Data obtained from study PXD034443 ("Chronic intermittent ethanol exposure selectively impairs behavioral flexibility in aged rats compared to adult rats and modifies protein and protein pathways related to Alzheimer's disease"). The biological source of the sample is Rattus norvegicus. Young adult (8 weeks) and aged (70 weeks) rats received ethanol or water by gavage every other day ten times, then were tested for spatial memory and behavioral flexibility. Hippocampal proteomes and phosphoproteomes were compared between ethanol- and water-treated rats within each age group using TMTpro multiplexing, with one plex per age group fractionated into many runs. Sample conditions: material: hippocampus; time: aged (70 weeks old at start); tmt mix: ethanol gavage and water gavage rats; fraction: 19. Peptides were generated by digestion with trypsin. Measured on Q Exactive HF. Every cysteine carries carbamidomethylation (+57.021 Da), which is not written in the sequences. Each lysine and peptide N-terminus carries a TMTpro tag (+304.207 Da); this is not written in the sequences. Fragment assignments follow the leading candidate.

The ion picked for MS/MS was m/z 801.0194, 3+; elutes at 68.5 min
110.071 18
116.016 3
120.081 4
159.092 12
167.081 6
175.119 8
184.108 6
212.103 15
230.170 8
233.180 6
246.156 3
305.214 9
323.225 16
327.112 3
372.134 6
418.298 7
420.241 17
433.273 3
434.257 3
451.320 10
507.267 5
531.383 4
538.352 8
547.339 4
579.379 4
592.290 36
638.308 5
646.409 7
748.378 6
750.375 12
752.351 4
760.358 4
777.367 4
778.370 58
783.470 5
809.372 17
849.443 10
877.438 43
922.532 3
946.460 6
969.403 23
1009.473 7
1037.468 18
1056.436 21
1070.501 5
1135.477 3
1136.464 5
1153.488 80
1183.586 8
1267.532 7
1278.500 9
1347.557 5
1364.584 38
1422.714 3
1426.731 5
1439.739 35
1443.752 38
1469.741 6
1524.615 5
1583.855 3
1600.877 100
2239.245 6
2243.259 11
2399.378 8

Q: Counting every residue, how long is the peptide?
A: A total of 18 residues.

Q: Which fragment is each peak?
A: 175.119 [y1 +R], 246.156 [y2 +A], 507.267 [y4 +NF], 638.308 [y5 +M], 752.351 [y6 +N], 809.372 [y7 +G], 969.403 [y8 +C], 1056.436 [y9 +S], 1153.488 [y10 +P], 1267.532 [y11 +N], 1364.584 [y12 +P], 1524.615 [y13 +C], 420.241 [b1 +N(+0.98)], 592.290 [b3 +GD], 778.370 [b4 +W], 877.438 [b5 +V], 1037.468 [b6 +C], 1135.477 [y10-H2O], 1136.464 [y10-NH3], 1347.557 [y12-NH3], 760.358 [b4-H2O], 750.375 [a4], 849.443 [a5], 1009.473 [a6], 184.108 [internal PN-CO], 212.103 [internal PN], 372.134 [internal CPN], 120.081 [F immonium], 159.092 [W immonium], 305.214 [tag ion]

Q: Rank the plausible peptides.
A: N(+0.98)GDWVCPNPSCGNMNFAR [confident]

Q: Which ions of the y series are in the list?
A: y1, y2, y4, y5, y6, y7, y8, y9, y10, y11, y12 and y13.

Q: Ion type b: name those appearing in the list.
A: b1, b3, b4, b5 and b6.

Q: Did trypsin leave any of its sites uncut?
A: There are none.